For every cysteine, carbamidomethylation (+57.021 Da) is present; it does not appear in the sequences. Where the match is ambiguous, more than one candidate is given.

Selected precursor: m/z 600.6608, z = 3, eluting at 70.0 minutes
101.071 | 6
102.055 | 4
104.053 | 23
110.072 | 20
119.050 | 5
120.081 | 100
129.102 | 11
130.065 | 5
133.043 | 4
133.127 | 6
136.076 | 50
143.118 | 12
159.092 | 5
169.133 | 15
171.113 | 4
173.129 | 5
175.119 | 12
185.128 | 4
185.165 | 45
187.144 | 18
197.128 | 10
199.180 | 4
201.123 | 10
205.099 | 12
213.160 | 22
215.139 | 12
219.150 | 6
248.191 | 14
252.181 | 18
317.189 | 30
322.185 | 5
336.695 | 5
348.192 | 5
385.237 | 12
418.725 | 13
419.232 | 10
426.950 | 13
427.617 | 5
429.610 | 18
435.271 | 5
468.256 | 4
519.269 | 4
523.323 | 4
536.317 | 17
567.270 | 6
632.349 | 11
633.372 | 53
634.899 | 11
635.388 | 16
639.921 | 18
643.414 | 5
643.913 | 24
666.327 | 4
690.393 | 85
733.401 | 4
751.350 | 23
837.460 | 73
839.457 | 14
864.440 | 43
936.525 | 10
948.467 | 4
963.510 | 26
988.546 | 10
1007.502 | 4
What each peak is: 175.119: y_1 +R; 322.185: y_2 +F; 435.271: y_3 +L; 536.317: y_4 +T; 633.372: y_5 +P; 317.189: y_5^2; 690.393: y_6 +G; 837.460: y_7 +F; 419.232: y_7^2; 936.525: y_8 +V; 751.350: b_7; 864.440: b_8 +I; 963.510: b_9 +V; 336.695: y_6-H2O^2; 205.099: a_2; 143.118: int LG-CO; 171.113: int LG; 185.165: int IV-CO; 187.144: int TL-CO; 197.128: int TL-H2O; 213.160: int IV; 215.139: int TL; 519.269: int PHNLG; 632.349: int PHNLGI; 104.053: imm. M; 110.072: imm. H; 120.081: imm. F
Assignment: MTPHNLGIVFGPTLFR
Estimated probability: 99%
Mods: none | Share of listed intensity explained: 66% | Cleavages seen: 9 of 15 | Protein's organism: Homo sapiens | Measured neutral mass: 1798.961 Da | Order not fixed by the main ion series: M1-G7

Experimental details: The material is from Homo sapiens. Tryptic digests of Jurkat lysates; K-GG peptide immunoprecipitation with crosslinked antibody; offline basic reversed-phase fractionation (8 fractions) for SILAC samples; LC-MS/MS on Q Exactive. Sample conditions: strain: Jurkat; extract: K-GG peptide immunoprecipitation; method: SILAC triple labelling (light/medium/heavy), basic reversed-phase fractionation; fraction: basic reversed-phase fraction 5. Digested with trypsin. Fragmentation type: HCD.